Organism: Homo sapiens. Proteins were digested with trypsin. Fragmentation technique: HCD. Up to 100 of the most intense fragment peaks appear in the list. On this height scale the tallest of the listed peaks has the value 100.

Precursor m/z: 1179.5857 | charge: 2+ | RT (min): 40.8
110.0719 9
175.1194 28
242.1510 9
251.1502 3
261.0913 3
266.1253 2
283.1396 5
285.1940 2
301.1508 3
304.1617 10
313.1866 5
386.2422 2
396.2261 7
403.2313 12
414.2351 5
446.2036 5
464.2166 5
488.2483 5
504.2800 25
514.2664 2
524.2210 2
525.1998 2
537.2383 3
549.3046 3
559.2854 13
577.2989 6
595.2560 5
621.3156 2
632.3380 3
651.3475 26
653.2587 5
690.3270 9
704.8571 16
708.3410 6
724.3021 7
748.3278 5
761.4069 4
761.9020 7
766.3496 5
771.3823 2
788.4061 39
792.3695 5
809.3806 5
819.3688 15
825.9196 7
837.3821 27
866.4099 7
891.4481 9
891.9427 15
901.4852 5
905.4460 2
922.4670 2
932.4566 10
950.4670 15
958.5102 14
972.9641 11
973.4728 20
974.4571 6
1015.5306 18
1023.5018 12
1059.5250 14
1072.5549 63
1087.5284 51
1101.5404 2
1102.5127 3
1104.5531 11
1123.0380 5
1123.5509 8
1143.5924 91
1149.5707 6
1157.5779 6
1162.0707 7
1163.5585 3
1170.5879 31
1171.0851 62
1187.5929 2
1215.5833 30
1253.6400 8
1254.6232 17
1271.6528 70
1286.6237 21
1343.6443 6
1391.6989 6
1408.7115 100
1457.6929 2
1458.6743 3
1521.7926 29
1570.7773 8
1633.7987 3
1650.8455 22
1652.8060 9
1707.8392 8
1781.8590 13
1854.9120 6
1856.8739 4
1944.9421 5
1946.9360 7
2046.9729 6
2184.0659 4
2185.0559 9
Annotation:
mz,ion
175.12,y1
304.16,y2
403.23,y3
504.28,y4
651.35,y5
788.41,y6
901.49,y7
958.51,y8
1015.53,y9
1072.55,y10
1143.59,y11
1271.65,y12
1408.71,y13
704.86,y13^2
1521.79,y14
761.41,y14^2
1650.85,y15
825.92,y15^2
1781.86,y16
891.45,y16^2
1944.94,y17
972.96,y17^2
1023.50,y18^2
1123.04,y21^2
242.15,b3
313.19,b4
414.24,b5
577.30,b6
708.34,b7
837.38,b8
950.47,b9
1087.53,b10
1215.58,b11
1286.62,b12
1343.64,b13
1457.69,b15
1570.78,b16
1707.84,b17
1854.91,b18
2184.07,b21
771.38,y6-17
1253.64,y12-18
1254.62,y12-17
1391.70,y13-17
1633.80,y15-17
396.23,b5-18
559.29,b6-18
690.33,b7-18
819.37,b8-18
932.46,b9-18
285.19,a4
386.24,a5
549.30,a6
922.47,a9
1059.53,a10
1187.59,a11
1170.59,prec-18^2
1171.09,prec-17^2
251.15,internal IH
261.09,internal ME
266.13,internal HQ
301.15,internal AGAT
525.20,internal TYME
537.24,internal YMEI
110.07,Imm-H
761.90,y14^2 isotope
891.94,y16^2 isotope
973.47,y17^2 isotope
2185.06,b21 isotope
Assignment: LAGATYMEIHQAGGGIHFTVER (0.99)
Modifications: none; Molecular formula: C104H160N30O31S; Bond coverage: 20 of 21; From protein: Probable imidazolonepropionase (AMDHD1, Q96NU7); Organism: Homo sapiens; Order not shown by the fragments: A2-G3